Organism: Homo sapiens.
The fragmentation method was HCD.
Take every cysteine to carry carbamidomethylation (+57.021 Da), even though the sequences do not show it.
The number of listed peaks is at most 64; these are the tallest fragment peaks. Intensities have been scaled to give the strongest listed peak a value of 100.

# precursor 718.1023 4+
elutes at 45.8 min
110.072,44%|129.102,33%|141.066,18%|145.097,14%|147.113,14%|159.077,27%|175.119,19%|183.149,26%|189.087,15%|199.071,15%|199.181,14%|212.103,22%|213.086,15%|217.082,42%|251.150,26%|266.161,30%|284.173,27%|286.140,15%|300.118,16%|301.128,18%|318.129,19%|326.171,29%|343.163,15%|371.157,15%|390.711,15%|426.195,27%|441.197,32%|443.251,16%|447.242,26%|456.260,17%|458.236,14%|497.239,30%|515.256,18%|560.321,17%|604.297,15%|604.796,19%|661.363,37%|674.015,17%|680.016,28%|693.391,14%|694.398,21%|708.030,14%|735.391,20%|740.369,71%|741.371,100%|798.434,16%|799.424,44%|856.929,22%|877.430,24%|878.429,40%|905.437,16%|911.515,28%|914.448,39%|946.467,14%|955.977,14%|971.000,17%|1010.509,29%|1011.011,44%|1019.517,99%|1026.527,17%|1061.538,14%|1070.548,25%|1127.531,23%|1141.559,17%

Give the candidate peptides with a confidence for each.
GDLGTASETPLDDGASKLDDLHTLYHK - 0.99

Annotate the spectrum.
y1 147.113, y2 284.173, y3 447.242, y4 560.321, y5 661.363, y6 798.434, y7 911.515, y7(2+) 456.260, y8 1026.527, y9 1141.559, y12(2+) 735.391, y14(2+) 799.424, y15(2+) 856.929, y16(2+) 914.448, y17(2+) 971.000, y18(2+) 1019.517, y18(3+) 680.016, b3 286.140, b4 343.163, b6 515.256, y1-H2O 129.102, y2-H2O 266.161, y6-H2O(2+) 390.711, y16-H2O(2+) 905.437, y18-H2O(2+) 1010.509, y18-NH3(2+) 1011.011, y19-NH3(2+) 1061.538, b5-H2O 426.195, b6-H2O 497.239, internal-GT-H2O 141.066, internal-GT 159.077, internal-SE-CO 189.087, internal-SE-H2O 199.071, internal-SE 217.082, internal-LH 251.150, internal-SET-H2O 300.118, internal-YH 301.128, internal-SET 318.129, internal-PLD 326.171, internal-PLDD 441.197, Imm-H 110.072
Probably co-isolated: LISEIHPGQPADR, charge 2, m/z 716.88; its peaks: y1 175.119, b4 443.251, y4 458.236, b6 693.391, y7 740.369, y8 877.430